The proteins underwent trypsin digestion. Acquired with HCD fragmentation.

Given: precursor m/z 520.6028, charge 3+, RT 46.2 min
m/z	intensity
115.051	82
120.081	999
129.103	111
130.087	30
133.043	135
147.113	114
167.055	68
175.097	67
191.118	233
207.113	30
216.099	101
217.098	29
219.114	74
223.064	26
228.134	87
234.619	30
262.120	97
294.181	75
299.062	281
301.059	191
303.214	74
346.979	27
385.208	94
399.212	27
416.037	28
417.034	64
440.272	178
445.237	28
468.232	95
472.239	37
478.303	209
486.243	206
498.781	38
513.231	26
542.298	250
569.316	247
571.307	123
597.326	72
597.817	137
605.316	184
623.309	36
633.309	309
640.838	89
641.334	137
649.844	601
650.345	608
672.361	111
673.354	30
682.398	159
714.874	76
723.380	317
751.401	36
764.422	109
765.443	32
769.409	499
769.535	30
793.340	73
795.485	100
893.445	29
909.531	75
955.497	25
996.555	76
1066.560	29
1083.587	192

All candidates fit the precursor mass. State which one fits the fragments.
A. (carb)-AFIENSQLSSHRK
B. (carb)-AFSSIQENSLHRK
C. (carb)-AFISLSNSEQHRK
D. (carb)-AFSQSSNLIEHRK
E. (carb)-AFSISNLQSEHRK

Candidate D: (carb)-AFSQSSNLIEHRK. Matched b and y ions per candidate: 7 for A, 7 for B, 7 for C, 15 for D and 8 for E.

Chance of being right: 0.99
Fragment annotation: 147.113 -> y1; 303.214 -> y2; 440.272 -> y3; 569.316 -> y4; 682.398 -> y5; 795.485 -> y6; 909.531 -> y7; 996.555 -> y8; 498.781 -> y8²⁺; 1083.587 -> y9; 542.298 -> y9²⁺; 649.844 -> y11²⁺; 723.380 -> y12²⁺; 115.051 -> b1; 262.120 -> b2; 129.103 -> y1-H2O; 130.087 -> y1-NH3; 1066.560 -> y9-NH3; 597.326 -> y10-H2O²⁺; 597.817 -> y10-NH3²⁺; 640.838 -> y11-H2O²⁺; 641.334 -> y11-NH3²⁺; 714.874 -> y12-NH3²⁺; 216.099 -> int. SQ; 228.134 -> int. NL; 120.081 -> immonium F; 650.345 -> y11²⁺+i